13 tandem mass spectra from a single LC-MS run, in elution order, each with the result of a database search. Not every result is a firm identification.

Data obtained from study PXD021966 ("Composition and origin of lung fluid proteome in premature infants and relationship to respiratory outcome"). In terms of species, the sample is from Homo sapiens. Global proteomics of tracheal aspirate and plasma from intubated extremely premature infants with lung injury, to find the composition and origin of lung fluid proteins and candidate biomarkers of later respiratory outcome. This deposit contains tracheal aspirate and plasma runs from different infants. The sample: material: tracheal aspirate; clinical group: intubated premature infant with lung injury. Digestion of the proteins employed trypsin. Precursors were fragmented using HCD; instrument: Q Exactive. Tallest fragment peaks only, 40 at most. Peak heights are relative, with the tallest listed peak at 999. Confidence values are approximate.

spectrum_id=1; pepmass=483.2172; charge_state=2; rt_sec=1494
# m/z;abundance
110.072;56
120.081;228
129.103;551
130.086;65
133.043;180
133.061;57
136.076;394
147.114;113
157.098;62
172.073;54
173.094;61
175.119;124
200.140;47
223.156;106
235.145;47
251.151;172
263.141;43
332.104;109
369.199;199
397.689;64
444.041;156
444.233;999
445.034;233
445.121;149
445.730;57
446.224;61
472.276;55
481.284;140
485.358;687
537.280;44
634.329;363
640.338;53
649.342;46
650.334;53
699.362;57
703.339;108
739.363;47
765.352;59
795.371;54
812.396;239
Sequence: GNC[+57.0215]PFSQR
Confidence: 0.70
Alternative assignments: none close
Peak identities: 175.12 [y1], 537.28 [y4], 634.33 [y5], 397.69 [y6^2+], 172.07 [b2], 332.10 [b3], 120.08 [imm F], 133.04 [imm C(cam)]

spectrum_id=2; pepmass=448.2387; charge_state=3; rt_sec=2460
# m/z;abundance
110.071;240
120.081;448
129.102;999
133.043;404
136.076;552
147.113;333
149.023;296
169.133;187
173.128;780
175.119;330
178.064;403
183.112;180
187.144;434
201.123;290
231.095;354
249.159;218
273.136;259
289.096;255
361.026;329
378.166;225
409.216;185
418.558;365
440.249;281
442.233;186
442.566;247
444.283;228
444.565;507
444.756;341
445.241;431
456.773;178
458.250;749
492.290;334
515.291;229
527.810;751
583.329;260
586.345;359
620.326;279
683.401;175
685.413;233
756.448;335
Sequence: C[+57.0215]QAAGVAVKPWR
Confidence: 0.99
Alternative assignments: none close
Chemical formula: C59H95N19O15S
Precursor mass error: -2.5 ppm
Matched intensity: 33%
Peak identities: 175.12 [y1], 458.25 [y3], 586.35 [y4], 685.41 [y5], 756.45 [y6], 456.77 [y8^2+], 492.29 [y9^2+], 527.81 [y10^2+], 289.10 [b2], 583.33 [y11-NH3^2+], 133.04 [a1], 442.23 [p-H2O^3+], 442.57 [p-NH3^3+]

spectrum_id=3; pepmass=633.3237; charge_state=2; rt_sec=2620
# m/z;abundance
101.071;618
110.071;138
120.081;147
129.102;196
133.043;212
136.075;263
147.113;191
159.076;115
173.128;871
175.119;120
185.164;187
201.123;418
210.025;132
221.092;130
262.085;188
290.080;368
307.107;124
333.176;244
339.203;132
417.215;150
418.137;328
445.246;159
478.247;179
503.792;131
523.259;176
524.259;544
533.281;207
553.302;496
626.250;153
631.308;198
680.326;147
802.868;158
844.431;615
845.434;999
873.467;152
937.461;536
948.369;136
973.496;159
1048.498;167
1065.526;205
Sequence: SLQGSIM[+15.9949]TVGEK
Confidence: 0.85
Alternative assignments: none close
Chemical formula: C52H92N14O20S
Precursor mass error: -0.4 ppm
Matched intensity: 40%
Peak identities: 147.11 [y1], 333.18 [y3], 680.33 [y6], 937.46 [y9], 1065.53 [y10], 201.12 [b2], 129.10 [y1-H2O], 873.47 [y9-CH4SO], 1048.50 [y10-NH3], 524.26 [y10-H2O^2+], 173.13 [a2], 101.07 [imm Q]

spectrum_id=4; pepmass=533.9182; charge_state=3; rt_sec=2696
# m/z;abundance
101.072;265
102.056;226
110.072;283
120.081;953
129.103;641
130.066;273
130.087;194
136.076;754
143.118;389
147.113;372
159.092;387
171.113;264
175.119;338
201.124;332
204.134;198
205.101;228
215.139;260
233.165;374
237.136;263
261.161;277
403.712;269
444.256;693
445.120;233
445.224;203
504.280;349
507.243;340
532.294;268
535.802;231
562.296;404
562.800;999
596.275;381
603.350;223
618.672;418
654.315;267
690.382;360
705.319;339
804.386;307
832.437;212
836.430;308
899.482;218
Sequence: LGDRDFNQFSSGEK
Confidence: 0.80
Alternative assignments: none close
Peak identities: 147.11 [y1], 507.24 [y5], 654.32 [y6], 171.11 [b2], 129.10 [y1-H2O], 130.09 [y1-NH3], 130.07 [y2-NH3^2+], 143.12 [a2], 101.07 [imm Q], 102.06 [imm E], 120.08 [imm F]

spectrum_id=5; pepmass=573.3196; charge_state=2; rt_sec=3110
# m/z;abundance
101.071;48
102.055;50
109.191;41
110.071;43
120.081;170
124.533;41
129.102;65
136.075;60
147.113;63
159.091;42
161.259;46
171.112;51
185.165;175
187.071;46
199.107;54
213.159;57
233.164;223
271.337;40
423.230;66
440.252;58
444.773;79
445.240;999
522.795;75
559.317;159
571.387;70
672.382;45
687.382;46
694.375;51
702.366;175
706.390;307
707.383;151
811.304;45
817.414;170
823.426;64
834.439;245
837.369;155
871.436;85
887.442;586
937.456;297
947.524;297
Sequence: TPLQFGNLQK
Confidence: 0.99
Alternative assignments: none close
Chemical formula: C52H84N14O15
Precursor mass error: +0.5 ppm
Matched intensity: 33%
Peak identities: 147.11 [y1], 559.32 [y5], 706.39 [y6], 834.44 [y7], 947.52 [y8], 522.80 [y9^2+], 199.11 [b2], 440.25 [b4], 129.10 [y1-H2O], 817.41 [y7-NH3], 423.23 [b4-NH3], 171.11 [a2], 101.07 [imm Q], 120.08 [imm F]

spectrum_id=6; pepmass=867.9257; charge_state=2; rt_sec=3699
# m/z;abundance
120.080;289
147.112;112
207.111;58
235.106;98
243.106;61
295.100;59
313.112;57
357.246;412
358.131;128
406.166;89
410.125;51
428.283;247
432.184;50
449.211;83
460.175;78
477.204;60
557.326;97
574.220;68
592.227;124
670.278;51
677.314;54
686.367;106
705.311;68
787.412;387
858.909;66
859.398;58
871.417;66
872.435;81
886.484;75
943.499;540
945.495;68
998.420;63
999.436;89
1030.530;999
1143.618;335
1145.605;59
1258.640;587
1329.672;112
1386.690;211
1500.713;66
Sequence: FSNGADLSGVTEEAPLK
Confidence: 0.99
Alternative assignments: none close
Chemical formula: C75H119N19O28
Precursor mass error: -6.0 ppm
Matched intensity: 89%
Peak identities: 147.11 [y1], 357.25 [y3], 428.28 [y4], 557.33 [y5], 686.37 [y6], 787.41 [y7], 886.48 [y8], 943.50 [y9], 1030.53 [y10], 1143.62 [y11], 1258.64 [y12], 1329.67 [y13], 1386.69 [y14], 1500.71 [y15], 235.11 [b2], 406.17 [b4], 477.20 [b5], 592.23 [b6], 705.31 [b7], 460.18 [b5-NH3], 574.22 [b6-H2O], 207.11 [a2], 449.21 [a5], 677.31 [a7], 858.91 [p-H2O^2+], 859.40 [p-NH3^2+], 243.11 [internal-NGA], 358.13 [internal-NGAD], 120.08 [imm F]

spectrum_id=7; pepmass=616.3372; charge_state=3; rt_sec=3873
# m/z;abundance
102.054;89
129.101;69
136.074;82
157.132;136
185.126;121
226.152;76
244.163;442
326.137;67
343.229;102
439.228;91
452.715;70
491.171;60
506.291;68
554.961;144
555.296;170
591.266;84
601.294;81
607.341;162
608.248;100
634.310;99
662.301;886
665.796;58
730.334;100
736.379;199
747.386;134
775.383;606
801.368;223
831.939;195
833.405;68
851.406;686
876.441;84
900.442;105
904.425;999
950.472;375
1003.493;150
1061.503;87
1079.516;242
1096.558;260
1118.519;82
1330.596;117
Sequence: LAPNNLKPVVAEFYGSK
Confidence: 0.90
Alternative assignments: none close
Chemical formula: C86H135N21O24
Precursor mass error: -4.9 ppm
Matched intensity: 22%
Peak identities: 601.29 [y5], 730.33 [y6], 801.37 [y7], 900.44 [y8], 1096.56 [y10], 831.94 [y15^2+], 554.96 [y15^3+], 185.13 [b2], 129.10 [y1-H2O], 157.13 [a2], 102.05 [imm E], 136.07 [imm Y], 555.30 [y15^3+ iso1]

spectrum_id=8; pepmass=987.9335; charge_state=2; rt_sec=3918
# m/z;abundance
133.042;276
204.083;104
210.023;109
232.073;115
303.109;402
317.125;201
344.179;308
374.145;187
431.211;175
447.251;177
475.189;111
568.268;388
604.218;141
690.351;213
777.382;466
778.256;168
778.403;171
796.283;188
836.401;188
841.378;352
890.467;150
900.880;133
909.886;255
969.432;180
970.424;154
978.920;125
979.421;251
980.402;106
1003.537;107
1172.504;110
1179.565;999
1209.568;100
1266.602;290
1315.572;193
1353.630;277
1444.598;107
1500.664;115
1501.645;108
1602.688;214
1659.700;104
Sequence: GVC[+57.0215]GTM[+15.9949]SSPLQC[+57.0215]IHSPDL
Confidence: 0.99
Alternative assignments: none close
Chemical formula: C80H131N23O29S3
Precursor mass error: -6.1 ppm
Matched intensity: 58%
Peak identities: 344.18 [y3], 431.21 [y4], 568.27 [y5], 841.38 [y7], 969.43 [y8], 1179.57 [y10], 1266.60 [y11], 1353.63 [y12], 1500.66 [y13], 909.89 [y16^2+], 317.13 [b3], 374.15 [b4], 475.19 [b5], 796.28 [b8], 900.88 [y16-H2O^2+], 604.22 [b6-H2O], 978.92 [p-H2O^2+], 979.42 [p-NH3^2+], 133.04 [imm C(cam)]

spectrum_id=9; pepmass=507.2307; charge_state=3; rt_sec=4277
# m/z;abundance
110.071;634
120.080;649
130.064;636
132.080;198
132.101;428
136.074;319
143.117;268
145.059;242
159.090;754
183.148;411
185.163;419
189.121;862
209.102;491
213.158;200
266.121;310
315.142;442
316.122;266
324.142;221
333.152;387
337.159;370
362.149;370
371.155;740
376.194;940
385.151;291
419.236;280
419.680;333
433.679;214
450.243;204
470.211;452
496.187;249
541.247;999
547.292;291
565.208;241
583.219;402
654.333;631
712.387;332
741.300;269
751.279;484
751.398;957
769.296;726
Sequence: DGWHSWPIAHQW
Confidence: 0.99
Alternative assignments: none close
Chemical formula: C73H90N20O17
Precursor mass error: -5.9 ppm
Matched intensity: 60%
Peak identities: 333.15 [y2], 470.21 [y3], 541.25 [y4], 654.33 [y5], 376.19 [y6^2+], 496.19 [b4], 583.22 [b5], 769.30 [b6], 385.15 [b6^2+], 433.68 [b7^2+], 315.14 [y2-H2O], 316.12 [y2-NH3], 565.21 [b5-H2O], 751.28 [b6-H2O], 145.06 [a2], 741.30 [a6], 209.10 [internal-AH], 266.12 [internal-HQ], 324.14 [internal-WH], 337.16 [internal-AHQ], 419.24 [internal-PIAH], 450.24 [internal-IAHQ], 547.29 [internal-PIAHQ], 110.07 [imm H], 159.09 [imm W]

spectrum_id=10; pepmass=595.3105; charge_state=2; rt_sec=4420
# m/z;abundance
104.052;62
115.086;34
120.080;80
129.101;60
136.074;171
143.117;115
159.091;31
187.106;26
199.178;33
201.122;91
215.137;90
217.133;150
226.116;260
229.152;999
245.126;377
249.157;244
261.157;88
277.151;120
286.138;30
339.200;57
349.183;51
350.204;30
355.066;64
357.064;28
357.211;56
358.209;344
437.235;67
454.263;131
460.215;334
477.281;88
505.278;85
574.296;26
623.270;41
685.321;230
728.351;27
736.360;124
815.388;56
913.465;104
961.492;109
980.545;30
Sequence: LSVC[+57.0215]LSATPGGK
Confidence: 0.50
Alternative assignments: none close
Peak identities: 261.16 [y3], 358.21 [y4], 201.12 [b2], 460.22 [b4], 129.10 [y1-H2O], 187.11 [y2-NH3]

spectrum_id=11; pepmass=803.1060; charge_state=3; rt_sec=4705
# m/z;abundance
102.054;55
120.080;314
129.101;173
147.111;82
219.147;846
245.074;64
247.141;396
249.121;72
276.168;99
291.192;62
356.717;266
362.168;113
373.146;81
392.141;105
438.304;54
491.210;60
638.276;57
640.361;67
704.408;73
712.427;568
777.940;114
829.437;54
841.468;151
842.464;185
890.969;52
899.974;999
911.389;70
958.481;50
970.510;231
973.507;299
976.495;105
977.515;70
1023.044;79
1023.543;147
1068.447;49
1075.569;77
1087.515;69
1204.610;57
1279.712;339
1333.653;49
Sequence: YAKVFDEFKPLVEEPQNLIK
Confidence: 0.99
Alternative assignments: none close
Chemical formula: C114H175N25O32
Precursor mass error: +5.3 ppm
Matched intensity: 87%
Peak identities: 147.11 [y1], 712.43 [y6], 356.72 [y6^2+], 841.47 [y7], 970.51 [y8], 1279.71 [y11], 640.36 [y11^2+], 704.41 [y12^2+], 777.94 [y13^2+], 842.46 [y14^2+], 899.97 [y15^2+], 973.51 [y16^2+], 1023.04 [y17^2+], 129.10 [y1-H2O], 890.97 [y15-H2O^2+], 219.15 [internal-VF-CO], 245.07 [internal-DE], 247.14 [internal-VF], 276.17 [internal-FK], 362.17 [internal-VFD], 392.14 [internal-FDE], 438.30 [internal-KPLV], 491.21 [internal-VFDE], 102.05 [imm E], 120.08 [imm F], 1023.54 [y17^2+ iso1]

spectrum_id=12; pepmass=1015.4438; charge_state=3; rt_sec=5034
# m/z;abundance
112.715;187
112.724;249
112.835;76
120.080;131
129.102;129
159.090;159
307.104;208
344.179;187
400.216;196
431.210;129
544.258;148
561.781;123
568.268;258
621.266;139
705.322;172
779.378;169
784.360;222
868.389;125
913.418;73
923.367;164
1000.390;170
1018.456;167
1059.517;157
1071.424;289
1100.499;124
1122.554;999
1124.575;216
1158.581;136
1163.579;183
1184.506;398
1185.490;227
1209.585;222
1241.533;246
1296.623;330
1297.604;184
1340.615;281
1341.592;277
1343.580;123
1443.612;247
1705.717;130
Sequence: GWDAHTTCQALGVCGTM[+15.9949]SSPLQCIHSPDL
Confidence: 0.90
Alternative assignments: none close
Chemical formula: C127H198N36O43S4
Precursor mass error: -6.6 ppm
Matched intensity: 49%
Peak identities: 344.18 [y3], 431.21 [y4], 568.27 [y5], 784.36 [y7], 1122.55 [y10], 561.78 [y10^2+], 1209.59 [y11], 1296.62 [y12], 1000.39 [b9], 1071.42 [b10], 1184.51 [b11], 1241.53 [b12], 621.27 [b12^2+], 1443.61 [b14], 159.09 [imm W]

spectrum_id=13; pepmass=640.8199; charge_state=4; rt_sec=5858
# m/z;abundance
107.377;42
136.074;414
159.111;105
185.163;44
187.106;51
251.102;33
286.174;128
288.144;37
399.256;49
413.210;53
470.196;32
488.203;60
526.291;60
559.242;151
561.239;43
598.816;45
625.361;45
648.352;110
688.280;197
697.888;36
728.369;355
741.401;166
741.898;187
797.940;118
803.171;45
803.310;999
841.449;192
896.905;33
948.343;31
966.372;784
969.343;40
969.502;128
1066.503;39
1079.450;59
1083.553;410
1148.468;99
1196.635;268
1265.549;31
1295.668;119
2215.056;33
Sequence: RMPCAEDYLSVVLNQLCVLHEK
Confidence: 0.99
Alternative assignments: none close
Chemical formula: C111H182N30O33S3
Precursor mass error: -5.6 ppm
Matched intensity: 93%
Peak identities: 413.21 [y3], 526.29 [y4], 625.36 [y5], 728.37 [y6], 841.45 [y7], 969.50 [y8], 1083.55 [y9], 1196.64 [y10], 598.82 [y10^2+], 648.35 [y11^2+], 697.89 [y12^2+], 741.40 [y13^2+], 797.94 [y14^2+], 288.14 [b2], 488.20 [b4], 559.24 [b5], 688.28 [b6], 803.31 [b7], 966.37 [b8], 1079.45 [b9], 1265.55 [b11], 1066.50 [y9-NH3], 470.20 [b4-H2O], 948.34 [b8-H2O], 1148.47 [b10-H2O], 159.11 [internal-SV-CO], 187.11 [internal-SV], 286.17 [internal-SVV], 399.26 [internal-LSVV], 136.07 [imm Y], 741.90 [y13^2+ iso1]